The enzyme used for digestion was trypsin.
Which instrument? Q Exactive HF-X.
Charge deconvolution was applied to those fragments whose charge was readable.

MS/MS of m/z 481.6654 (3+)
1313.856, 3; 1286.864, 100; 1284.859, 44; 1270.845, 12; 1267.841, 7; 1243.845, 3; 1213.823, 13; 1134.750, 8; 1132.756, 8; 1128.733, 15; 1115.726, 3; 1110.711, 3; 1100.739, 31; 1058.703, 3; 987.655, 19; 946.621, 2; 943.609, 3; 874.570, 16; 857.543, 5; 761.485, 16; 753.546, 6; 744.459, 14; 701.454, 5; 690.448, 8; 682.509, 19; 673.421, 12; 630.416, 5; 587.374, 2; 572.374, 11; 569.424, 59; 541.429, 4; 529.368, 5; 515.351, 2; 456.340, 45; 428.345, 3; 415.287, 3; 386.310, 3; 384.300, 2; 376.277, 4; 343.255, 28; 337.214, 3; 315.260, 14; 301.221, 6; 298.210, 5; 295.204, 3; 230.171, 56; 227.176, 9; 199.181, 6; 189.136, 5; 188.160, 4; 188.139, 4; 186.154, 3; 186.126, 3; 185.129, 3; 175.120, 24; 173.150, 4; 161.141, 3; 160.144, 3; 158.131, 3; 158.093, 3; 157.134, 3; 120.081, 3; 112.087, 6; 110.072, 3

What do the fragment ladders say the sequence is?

Given a precursor m/z of 481.6654 and a charge of 3+, the neutral mass equals 1441.974 Da.

y ladder as read from the C-terminus, with water plus a proton (19.018) as the base:
y1 175.120: +156.102 = R
y(n) 690.448: +515.328 = a stretch of undetermined residues
y(n) 761.485: +71.037 = A
y(n) 874.570: +113.085 = L/I
y(n) 987.655: +113.085 = L/I
y(n) 1100.739: +113.084 = L/I
The gap from the last y ion to the whole peptide (MH+) is 342.24, which corresponds to L/I with the terminal +229.16

b series, N-terminal end first, starting from the mass of a proton (1.007):
b1 343.255: +342.248 = L/I with the terminal +229.16
b2 456.340: +113.085 = L/I
b3 569.424: +113.084 = L/I
b4 682.509: +113.085 = L/I
b5 753.546: +71.037 = A

Together the steps give (tmt)-LLLLA[515.328 Da]R, with each open stretch written as its mass. I and L are not distinguished.

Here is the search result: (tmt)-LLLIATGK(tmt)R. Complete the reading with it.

- TGK(tmt): calculated 515.327, observed 515.328
Its calculated mass is 1441.975 Da, and the precursor gives 1441.974.

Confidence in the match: 0.99
Peaks accounted for:
imm R-NH3	112.087
int(IA-CO)	157.134
y1-NH3	158.093
y1	175.120
int(IA)	185.129
int(LL-CO)	199.181
int(LL)	227.176
intact tag	230.171
y3++	295.204
a1	315.260
y4-NH3++	337.214
b1	343.255
int(GK(tmt))	415.287
a2	428.345
b2	456.340
y2-NH3	515.351
a3	541.429
b3	569.424
y3-NH3	572.374
int(ATGK(tmt))	587.374
y4-NH3	673.421
b4	682.509
y4	690.448
y5-NH3	744.459
b5	753.546
y5	761.485
y6-NH3	857.543
y6	874.570
y7	987.655
y8	1100.739